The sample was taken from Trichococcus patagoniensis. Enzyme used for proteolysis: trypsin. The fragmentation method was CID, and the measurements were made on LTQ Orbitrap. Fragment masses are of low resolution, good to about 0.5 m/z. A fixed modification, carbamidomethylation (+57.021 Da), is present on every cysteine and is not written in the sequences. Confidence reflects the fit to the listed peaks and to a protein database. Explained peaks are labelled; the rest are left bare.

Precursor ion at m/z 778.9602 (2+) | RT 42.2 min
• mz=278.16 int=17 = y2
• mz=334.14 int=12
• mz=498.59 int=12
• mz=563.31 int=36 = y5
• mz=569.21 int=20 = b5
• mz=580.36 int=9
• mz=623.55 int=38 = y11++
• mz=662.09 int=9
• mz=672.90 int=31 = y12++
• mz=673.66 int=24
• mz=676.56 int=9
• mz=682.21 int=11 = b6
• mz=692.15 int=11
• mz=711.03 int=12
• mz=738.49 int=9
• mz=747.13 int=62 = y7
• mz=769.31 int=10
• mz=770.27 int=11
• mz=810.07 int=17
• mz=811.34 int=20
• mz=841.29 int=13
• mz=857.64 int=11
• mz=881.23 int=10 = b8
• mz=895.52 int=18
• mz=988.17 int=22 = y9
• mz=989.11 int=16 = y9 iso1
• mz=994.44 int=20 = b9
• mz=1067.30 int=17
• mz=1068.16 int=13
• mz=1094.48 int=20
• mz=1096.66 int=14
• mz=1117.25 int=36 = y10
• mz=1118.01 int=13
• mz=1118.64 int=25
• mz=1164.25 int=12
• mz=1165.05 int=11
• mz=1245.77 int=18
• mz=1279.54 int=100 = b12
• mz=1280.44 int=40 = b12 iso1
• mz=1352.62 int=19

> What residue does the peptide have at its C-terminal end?
K, that is, lysine.

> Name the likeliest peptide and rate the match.
VLVKELQALGLDMK (confidence 99%)

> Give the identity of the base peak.
Identity of m/z 1279.54: b12 - the first 12 residues (VLVKELQALGLD), charge 1+.

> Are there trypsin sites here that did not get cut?
Yes; the enzyme missed 1, after K4.

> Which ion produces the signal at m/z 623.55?
The peak at m/z 623.55 is y11++: the last 11 residues (KELQALGLDMK), charge 2+.

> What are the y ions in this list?
y2, y5, y7, y9, y10, y11 and y12.